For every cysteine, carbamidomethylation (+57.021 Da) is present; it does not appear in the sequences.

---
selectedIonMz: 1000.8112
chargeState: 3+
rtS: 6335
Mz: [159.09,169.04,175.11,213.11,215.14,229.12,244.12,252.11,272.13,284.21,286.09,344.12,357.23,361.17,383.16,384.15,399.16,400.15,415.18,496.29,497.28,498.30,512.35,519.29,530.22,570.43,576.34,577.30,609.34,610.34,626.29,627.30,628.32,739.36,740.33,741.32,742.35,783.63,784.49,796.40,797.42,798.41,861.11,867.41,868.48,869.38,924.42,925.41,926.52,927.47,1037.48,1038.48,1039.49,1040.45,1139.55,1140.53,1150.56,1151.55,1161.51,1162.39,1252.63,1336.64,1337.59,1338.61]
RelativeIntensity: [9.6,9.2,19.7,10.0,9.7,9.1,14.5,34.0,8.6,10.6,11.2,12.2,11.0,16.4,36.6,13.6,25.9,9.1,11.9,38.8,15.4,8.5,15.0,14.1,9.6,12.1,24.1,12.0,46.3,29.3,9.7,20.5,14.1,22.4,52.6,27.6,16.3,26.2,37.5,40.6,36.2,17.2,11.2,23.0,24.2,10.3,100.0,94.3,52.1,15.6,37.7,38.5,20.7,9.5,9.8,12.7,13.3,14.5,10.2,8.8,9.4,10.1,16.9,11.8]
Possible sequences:
  NHMIIMPDADLDQAVDALIGAGYGSAGER - firm, 99%
Elemental formula: C127H202N36O44S2 | Bonds covered: 19 of 28 | Protein's organism: Mycolicibacterium smegmatis | Observed mass: 2999.412 Da | Order not fixed by the main ion series: N1-H2, P7-A9, D10-L11, D12-A14, D16-A17, S25-A26, G27-E28
Ion assignments: y(10) at 924.42 | b(6) at 740.33 | b(5) at 609.34 | y(8) at 796.40 | b(4) at 496.29 | y(11) at 1037.48 | b(3) at 383.16 | b(2) at 252.11 | b(6) isotope at 741.32 | b(14) 2+ at 783.63 | y(6) at 576.34 | y(9) at 867.41 | y(7) at 739.36 | y(1) at 175.11 | y(3) at 361.17 | b(4) isotope at 497.28 | b(9) 2+ at 512.35 | y(5) at 519.29 | b(3) isotope at 384.15 | y(12) at 1150.56 | y(6) isotope at 577.30 | y(4)-NH3 at 415.18 | y(14) at 1336.64 | b(11) 2+ at 626.29

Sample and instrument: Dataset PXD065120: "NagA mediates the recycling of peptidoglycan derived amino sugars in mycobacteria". Organism: Mycolicibacterium smegmatis. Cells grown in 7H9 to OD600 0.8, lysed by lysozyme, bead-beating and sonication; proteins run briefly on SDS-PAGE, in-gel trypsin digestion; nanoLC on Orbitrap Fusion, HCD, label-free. Sample details: material: whole cells; medium: Middlebrook 7H9; time: mid-exponential phase (OD600 0.8); genotype: nagA deletion mutant. The proteins were cleaved with trypsin. Tandem mass spectra were obtained on Orbitrap Fusion. Low-resolution MS/MS; allow 0.5 m/z on fragment masses.